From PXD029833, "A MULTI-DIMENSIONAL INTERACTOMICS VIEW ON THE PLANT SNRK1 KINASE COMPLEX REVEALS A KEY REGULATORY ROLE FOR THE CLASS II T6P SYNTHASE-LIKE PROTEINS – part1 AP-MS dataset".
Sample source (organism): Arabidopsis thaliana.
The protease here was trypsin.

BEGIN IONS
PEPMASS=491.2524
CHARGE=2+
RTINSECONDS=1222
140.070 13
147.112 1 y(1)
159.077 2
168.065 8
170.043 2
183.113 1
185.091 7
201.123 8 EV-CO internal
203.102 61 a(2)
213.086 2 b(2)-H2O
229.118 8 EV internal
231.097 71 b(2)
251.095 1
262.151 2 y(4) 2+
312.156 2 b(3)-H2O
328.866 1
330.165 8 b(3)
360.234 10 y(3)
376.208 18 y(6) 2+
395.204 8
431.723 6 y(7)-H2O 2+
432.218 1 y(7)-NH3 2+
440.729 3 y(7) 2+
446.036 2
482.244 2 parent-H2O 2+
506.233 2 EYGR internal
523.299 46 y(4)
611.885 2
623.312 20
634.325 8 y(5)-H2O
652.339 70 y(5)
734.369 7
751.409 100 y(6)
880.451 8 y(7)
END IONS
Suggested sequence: TEVEYGRK
Est. probability: 0.99
Other contenders: -
Modifications: none
Elemental formula: C42H68N12O15
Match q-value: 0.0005